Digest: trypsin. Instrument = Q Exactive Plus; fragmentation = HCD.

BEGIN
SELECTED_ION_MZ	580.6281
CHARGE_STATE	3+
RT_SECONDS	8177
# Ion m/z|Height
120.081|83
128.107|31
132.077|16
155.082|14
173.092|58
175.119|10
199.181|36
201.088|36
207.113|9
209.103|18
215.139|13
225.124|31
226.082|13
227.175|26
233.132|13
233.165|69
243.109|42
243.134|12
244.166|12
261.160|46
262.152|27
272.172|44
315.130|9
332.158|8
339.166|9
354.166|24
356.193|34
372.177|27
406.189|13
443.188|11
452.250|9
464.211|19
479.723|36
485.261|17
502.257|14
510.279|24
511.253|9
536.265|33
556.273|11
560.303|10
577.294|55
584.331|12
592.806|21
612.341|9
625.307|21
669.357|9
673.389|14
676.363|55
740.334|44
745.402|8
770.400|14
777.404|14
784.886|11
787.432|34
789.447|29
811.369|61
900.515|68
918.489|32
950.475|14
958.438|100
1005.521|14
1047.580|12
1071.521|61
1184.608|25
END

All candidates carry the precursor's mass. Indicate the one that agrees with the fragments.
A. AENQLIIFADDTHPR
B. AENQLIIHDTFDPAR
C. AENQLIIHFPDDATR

A fits best.

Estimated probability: 0.99
What each peak is: 958.438 = y8, 120.081 = immonium F, 233.165 = IF-CO internal, 811.369 = y7, 1071.521 = y9, 173.092 = a2, 261.160 = IF internal, 740.334 = y6, 272.172 = y2, 243.109 = NQ internal, 199.181 = LI-CO internal, 479.723 = y8²⁺, 201.088 = b2, 356.193 = NQL internal, 536.265 = y9²⁺, 227.175 = LI internal, 1184.608 = y10, 510.279 = y4, 625.307 = y5, 592.806 = y10²⁺, 770.400 = y13²⁺, 406.189 = y7²⁺, 556.273 = b5, 443.188 = b4, 175.119 = y1, 315.130 = b3, 669.357 = b6